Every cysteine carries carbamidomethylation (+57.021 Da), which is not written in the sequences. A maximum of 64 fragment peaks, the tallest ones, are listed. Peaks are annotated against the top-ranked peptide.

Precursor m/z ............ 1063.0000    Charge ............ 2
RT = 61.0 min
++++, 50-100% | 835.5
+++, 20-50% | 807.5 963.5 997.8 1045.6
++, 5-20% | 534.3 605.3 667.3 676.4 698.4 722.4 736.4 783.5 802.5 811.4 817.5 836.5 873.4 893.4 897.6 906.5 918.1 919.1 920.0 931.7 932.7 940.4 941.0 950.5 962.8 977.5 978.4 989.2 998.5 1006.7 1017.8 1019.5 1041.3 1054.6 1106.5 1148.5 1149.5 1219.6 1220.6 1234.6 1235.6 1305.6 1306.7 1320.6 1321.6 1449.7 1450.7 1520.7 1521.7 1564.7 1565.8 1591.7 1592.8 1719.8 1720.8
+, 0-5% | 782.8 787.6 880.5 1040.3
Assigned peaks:
534.3  y4+
605.3  y5+ +A
676.4  y6+ +A
906.5  y8+ +TE
977.5  y9+ +A
1106.5  y10+ +E
1234.6  y11+ +K
1305.6  y12+ +A
1564.7  y14+ +CV
782.8  y14++
1019.5  b10+
1148.5  b11+ +E
1219.6  b12+ +A
1320.6  b13+ +T
1449.7  b14+ +E
1520.7  b15+ +A
1591.7  b16+ +A
1719.8  b17+ +K
997.8  b19++ +CN
802.5  b8-H2O+
873.4  b9-H2O+
978.4  y9+ isotope
1149.5  b11+ isotope
1220.6  b12+ isotope
1306.7  y12+ isotope
1321.6  b13+ isotope
1450.7  b14+ isotope
1521.7  b15+ isotope
1565.8  y14+ isotope
1592.8  b16+ isotope
1720.8  b17+ isotope
Suggested sequence: TVSGTDCVAKEATEAAKCNL, probability 0.99
Calculated monoisotopic mass: 2123.9827 Da
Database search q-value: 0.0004
Organism: Homo sapiens
Neutral mass: 2123.985 Da

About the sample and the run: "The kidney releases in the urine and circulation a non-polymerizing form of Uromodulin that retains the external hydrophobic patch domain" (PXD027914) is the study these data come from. The sample under study is from Homo sapiens. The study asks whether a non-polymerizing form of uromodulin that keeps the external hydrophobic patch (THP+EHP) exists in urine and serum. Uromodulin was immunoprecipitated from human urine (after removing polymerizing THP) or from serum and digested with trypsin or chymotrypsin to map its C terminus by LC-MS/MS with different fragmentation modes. The sample: method: Orbitrap Fusion Lumos, chymotrypsin digest, CID. enzyme=chymotrypsin. Fragmented by CID. The fragment scans are low resolution (about ±0.5 m/z).